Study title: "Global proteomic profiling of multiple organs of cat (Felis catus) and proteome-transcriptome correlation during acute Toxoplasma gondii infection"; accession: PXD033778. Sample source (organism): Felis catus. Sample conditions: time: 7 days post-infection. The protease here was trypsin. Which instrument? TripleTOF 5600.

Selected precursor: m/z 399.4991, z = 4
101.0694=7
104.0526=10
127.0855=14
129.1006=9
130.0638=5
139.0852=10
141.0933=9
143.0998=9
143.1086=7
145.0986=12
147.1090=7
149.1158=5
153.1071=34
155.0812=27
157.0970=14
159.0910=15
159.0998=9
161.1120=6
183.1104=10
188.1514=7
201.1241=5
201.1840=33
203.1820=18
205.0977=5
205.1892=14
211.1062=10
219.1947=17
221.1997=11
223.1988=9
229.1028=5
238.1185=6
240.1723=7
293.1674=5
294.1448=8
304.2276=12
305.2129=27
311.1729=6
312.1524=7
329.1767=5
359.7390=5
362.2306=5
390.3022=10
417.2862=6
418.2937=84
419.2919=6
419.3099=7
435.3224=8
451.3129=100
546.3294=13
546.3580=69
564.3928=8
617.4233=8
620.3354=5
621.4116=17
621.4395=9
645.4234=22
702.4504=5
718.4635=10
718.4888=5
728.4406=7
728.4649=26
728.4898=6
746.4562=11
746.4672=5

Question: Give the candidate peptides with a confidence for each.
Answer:
1) [iTRAQ8plex]-LQVTMPGIK[iTRAQ8plex] (confident, 99%)

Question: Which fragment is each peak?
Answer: 451.3129 = y1 | 418.2937 = b1 | 546.3580 = b2 | 305.2129 = whole tag | 155.0812 = internal PG | 728.4649 = b4-H2O | 645.4234 = b3 | 621.4116 = y3 | 127.0855 = internal PG-CO | 183.1104 = internal VT-H2O | 104.0526 = Imm-M | 390.3022 = a1 | 564.3928 = y2 | 617.4233 = a3 | 101.0694 = Imm-Q | 746.4672 = b4 | 329.1767 = internal QVT | 359.7390 = y4^2 | 718.4888 = y4 | 201.1241 = internal VT

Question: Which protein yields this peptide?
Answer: AHNAK nucleoprotein (AHNAK, A0ABI8ARF9), residues 169 to 177.

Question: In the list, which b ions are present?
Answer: b1, b2, b3 and b4.

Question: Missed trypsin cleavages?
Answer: None were missed.